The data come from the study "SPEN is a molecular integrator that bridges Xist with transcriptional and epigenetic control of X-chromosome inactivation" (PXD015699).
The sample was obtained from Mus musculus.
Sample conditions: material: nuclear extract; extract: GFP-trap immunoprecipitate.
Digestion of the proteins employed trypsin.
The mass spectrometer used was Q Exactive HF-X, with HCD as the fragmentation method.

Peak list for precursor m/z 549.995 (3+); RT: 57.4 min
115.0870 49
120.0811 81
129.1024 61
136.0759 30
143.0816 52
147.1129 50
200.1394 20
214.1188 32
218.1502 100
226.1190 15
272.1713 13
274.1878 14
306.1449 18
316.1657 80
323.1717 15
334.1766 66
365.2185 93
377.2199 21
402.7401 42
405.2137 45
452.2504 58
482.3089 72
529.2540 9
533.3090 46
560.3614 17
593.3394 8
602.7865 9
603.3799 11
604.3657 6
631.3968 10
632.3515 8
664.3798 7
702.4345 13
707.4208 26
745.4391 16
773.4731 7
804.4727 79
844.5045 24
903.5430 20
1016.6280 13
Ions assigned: a2+ = 115.0870, b2+ = 143.0816, b3+ = 214.1188, y2+ = 272.1713, PPQ internal = 323.1717, y7++ = 402.7401, y4+ = 482.3089, PPQPL internal = 533.3090, y5-NH3+ = 593.3394, b7+ = 632.3515, y6+ = 707.4208, b8+ = 745.4391, y7+ = 804.4727, b9+ = 844.5045, y8+ = 903.5430, y9+ = 1016.6280
Leading candidate: AAAAPLHLVPPQPLPR
Est. probability: 0.99
Molecular formula: C77H126N22O18
Theoretical neutral mass: 1646.9620 Da
Share of listed intensity explained: 38%
Backbone bonds with an ion: 8 of 15
Neutral mass: 1646.963 Da